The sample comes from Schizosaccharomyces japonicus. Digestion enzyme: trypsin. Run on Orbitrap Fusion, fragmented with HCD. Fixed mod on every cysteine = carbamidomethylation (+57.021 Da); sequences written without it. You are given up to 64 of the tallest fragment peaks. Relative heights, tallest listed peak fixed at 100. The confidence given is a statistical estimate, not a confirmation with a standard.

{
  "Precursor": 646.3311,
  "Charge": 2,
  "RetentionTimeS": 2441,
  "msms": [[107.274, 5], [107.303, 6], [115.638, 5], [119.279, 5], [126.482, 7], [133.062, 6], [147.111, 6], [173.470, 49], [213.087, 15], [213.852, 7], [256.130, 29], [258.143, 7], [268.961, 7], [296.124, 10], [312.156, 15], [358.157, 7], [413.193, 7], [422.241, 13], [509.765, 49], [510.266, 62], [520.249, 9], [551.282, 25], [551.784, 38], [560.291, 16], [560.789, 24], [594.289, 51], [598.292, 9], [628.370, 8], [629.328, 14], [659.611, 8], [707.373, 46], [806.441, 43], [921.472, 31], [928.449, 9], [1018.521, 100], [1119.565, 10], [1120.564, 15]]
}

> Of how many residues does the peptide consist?
The peptide is 12 residues long.

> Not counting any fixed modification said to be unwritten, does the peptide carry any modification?
No, there is none to report.

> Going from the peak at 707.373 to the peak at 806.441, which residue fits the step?
Gap: 99.068 | Match: valine (V) | Residue mass: 99.068

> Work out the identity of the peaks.
147.111  y1 +K
422.241  y3 +FQ
594.289  y5 +GD
707.373  y6 +L
806.441  y7 +V
921.472  y8 +D
1018.521  y9 +P
509.765  y9(2+)
1119.565  y10 +T
560.291  y10(2+)
258.143  y2-NH3
551.282  y10-H2O(2+)
256.130  b3-H2O
213.087  int. PD
312.156  int. PDV
510.266  y9(2+) iso1

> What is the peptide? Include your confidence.
ATTPDVLGDFQK (99%)